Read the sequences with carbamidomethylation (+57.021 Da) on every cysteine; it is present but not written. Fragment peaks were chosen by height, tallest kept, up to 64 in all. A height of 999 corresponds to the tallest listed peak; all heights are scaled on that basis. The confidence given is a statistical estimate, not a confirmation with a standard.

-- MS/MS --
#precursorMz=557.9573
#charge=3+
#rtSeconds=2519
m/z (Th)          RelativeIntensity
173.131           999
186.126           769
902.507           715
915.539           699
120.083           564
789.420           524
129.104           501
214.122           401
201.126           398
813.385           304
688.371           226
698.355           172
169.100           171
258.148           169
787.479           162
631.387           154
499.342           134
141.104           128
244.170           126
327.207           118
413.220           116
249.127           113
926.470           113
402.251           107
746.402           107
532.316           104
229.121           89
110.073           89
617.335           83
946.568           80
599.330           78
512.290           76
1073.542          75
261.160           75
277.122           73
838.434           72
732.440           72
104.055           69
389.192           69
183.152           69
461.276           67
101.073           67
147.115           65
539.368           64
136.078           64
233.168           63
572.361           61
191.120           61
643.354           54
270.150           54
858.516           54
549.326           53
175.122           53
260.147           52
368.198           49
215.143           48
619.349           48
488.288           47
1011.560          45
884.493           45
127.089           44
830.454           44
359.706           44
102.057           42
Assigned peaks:
  147.115 y1 +K
  413.220 y3 +HE
  512.290 y4 +V
  698.355 y6 +GE
  813.385 y7 +D
  926.470 y8 +L
  1073.542 y9 +F
  260.147 b2 +MK
  389.192 b3 +E
  599.330 b5 +PI
  746.402 b6 +F
  129.104 y1-H2O
  258.148 y2-H2O
  643.354 internal PIFLDG
  102.057 immonium E
  104.055 immonium M
  110.073 immonium H
  120.083 immonium F
ID: MKEPIFLDGEVHEK
Reliability: 90%
Elemental formula: C75H118N18O23S
Theoretical neutral mass: 1670.8338 Da
Precursor mass error: +9.7 ppm
Bond coverage: 9 of 13
Protein: Mannose-6-phosphate isomerase (manA, A0A1D2LZA3)
Organism: Brochothrix thermosphacta
Precursor neutral mass: 1670.850 Da
Order taken from the database: M1-K2, P4-I5, G9-E10, H12-E13
Likely also present: NVLTAEEIAR (2+), giving y1 175.122, b2 214.122, b3 327.207, y4 488.288, y5 617.335, y6 688.371, y7 789.420, y8 902.507

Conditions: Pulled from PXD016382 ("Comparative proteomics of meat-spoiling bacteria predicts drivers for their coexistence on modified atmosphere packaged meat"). The sample: material: bacterial cells; medium: meat simulation medium; time: exponential growth phase. The digestion used trypsin. MS/MS on Q Exactive HF-X, fragmentation by HCD.